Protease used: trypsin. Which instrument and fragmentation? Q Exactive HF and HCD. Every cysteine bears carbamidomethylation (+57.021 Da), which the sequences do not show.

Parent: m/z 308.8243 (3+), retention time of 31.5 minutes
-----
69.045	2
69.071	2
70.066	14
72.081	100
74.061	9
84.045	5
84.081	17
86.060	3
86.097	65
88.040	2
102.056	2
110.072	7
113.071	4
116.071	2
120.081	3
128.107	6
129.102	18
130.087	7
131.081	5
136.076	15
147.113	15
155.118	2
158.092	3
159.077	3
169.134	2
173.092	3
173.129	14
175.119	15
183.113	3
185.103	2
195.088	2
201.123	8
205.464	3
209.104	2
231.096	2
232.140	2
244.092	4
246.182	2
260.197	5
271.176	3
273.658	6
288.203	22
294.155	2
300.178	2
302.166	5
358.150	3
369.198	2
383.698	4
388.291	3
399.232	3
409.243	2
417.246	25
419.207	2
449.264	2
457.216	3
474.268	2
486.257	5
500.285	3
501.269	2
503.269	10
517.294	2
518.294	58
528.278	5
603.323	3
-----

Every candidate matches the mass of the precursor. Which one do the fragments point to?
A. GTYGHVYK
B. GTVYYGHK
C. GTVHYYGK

Candidate A: GTYGHVYK. b and y ions matched to peaks: 8 for A, 4 for B and 4 for C.

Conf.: 98%
Interpreted peaks:
147.113: y1+
74.061: y1++
409.243: y3+
273.658: y4++
603.323: y5+
302.166: y5++
383.698: y6++
159.077: b2+
129.102: y1-H2O+
130.087: y1-NH3+
131.081: a2+
294.155: int GHV
358.150: int YGH
72.081: V immonium
84.081: K-NH3 immonium
110.072: H immonium
136.076: Y immonium